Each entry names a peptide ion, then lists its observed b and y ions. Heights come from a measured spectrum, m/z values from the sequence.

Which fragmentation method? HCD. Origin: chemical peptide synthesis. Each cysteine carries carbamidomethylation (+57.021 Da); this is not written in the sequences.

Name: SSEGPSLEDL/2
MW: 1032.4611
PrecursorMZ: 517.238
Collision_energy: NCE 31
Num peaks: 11
132.102 100 y1
175.071 31 b2
247.129 75 y2
376.171 9 y3
489.255 8 y4
545.220 12 b6
658.304 12 b7
673.340 6 y6
730.362 9 y7
787.347 5 b8
902.374 6 b9

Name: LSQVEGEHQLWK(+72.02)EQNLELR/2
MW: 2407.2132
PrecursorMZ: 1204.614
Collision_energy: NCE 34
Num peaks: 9
175.119 28 y1
201.123 28 b2
288.203 11 y2
329.182 100 b3
417.246 9 y3
428.250 9 b4
557.293 43 b5
1008.474 12 b9
1121.559 19 b10

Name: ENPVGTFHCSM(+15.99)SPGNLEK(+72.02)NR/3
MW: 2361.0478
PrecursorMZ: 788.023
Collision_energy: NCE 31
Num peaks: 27
175.119 34 y1
244.093 45 b2
289.162 10 y2
341.146 12 b3
366.206 10 y5^2
489.278 14 y3
497.235 1 b5
500.265 18 y8^2
521.724 1 b9^2
543.781 10 y9^2
618.321 42 y4
731.405 19 y5
740.830 6 y12^2
745.352 100 b7
809.359 3 y13^2
845.448 11 y6
882.410 4 b8
902.469 20 y7
999.522 58 y8
1059.988 1 y18^2
1086.554 17 y9
1117.010 1 y19^2
1129.473 1 b10
1233.589 3 y10
1276.509 1 b11
1320.621 3 y11
1363.541 1 b12

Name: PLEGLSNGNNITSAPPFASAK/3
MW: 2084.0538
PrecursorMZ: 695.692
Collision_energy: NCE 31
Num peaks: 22
147.113 100 y1
211.144 18 b2
218.150 27 y2
262.147 28 y5^2
305.182 18 y3
340.187 13 b3
359.200 46 y7^2
376.219 1 y4
397.208 20 b4
438.235 5 y9^2
510.292 7 b5
523.287 5 y5
597.324 31 b6
620.340 7 y6
687.854 76 y14^2
717.393 54 y7
788.430 25 y8
873.444 72 y18^2
875.462 48 y9
882.432 9 b9
976.510 37 y10
1575.776 2 y16